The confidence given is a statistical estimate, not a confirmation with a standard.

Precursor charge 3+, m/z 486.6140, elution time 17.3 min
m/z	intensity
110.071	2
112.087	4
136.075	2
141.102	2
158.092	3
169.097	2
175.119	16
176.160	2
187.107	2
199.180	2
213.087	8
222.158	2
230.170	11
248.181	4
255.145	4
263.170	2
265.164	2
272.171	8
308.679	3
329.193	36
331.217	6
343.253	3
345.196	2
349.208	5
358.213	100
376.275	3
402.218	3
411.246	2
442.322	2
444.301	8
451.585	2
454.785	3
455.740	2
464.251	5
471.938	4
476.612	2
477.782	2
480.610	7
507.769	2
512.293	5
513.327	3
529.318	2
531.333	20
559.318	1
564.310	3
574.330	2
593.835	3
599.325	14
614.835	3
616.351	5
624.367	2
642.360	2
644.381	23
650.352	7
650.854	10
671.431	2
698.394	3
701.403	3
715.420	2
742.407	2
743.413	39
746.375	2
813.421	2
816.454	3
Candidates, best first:
  [+229.1629]-TLSPDVSTRPR [99%]
Mods: a TMT 6/10/11-plex tag on the N-terminus
Formula: C59[13C]4H109N18[15N]O20
Calculated mass: 1456.8201 Da
Precursor error: +0.1 ppm
Explained intensity: 69%
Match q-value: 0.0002
Measured neutral mass: 1456.820 Da
Order not fixed by the main ion series: P4-D5, T8-R9
Ions assigned:
110.071	2	unknown
112.087	4	Imm-R-NH3
136.075	2	unknown
141.102	2	unknown
158.092	3	y1-NH3
169.097	2	int VS-H2O
175.119	16	y1
176.160	2	unknown
187.107	2	int VS
199.180	2	unknown
213.087	8	int PD
222.158	2	unknown
230.170	11	cleaved tag
248.181	4	unknown
255.145	4	y2-NH3
263.170	2	unknown
265.164	2	y4^2
272.171	8	y2
308.679	3	y5^2
329.193	36	unknown
331.217	6	b1
343.253	3	unknown
345.196	2	unknown
349.208	5	y6-H2O^2
358.213	100	y6^2
376.275	3	unknown
402.218	3	unknown
411.246	2	y3-NH3
442.322	2	unknown
444.301	8	b2
451.585	2	unknown
454.785	3	unknown
455.740	2	y8-NH3^2
464.251	5	y8^2
471.938	4	unknown
476.612	2	unknown
477.782	2	unknown
480.610	7	precursor-H2O^3
507.769	2	y9^2
512.293	5	y4-NH3
513.327	3	b3-H2O
529.318	2	y4
531.333	20	b3
559.318	1	unknown
564.310	3	y10^2
574.330	2	unknown
593.835	3	b9^2
599.325	14	y5-NH3
614.835	3	unknown
616.351	5	y5
624.367	2	unknown
642.360	2	b10^2
644.381	23	unknown
650.352	7	unknown
650.854	10	unknown
671.431	2	unknown
698.394	3	y6-NH3
701.403	3	unknown
715.420	2	y6
742.407	2	unknown
743.413	39	b5
746.375	2	unknown
813.421	2	y7-NH3
816.454	3	unknown

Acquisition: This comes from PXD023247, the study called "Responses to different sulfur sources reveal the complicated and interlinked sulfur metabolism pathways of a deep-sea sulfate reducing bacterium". The sample is from Oceanidesulfovibrio marinus. Recorded for this sample: run type: fraction series; strain: CS1; material: cells. The proteins had been digested by trypsin. Acquired on Q Exactive Plus with HCD.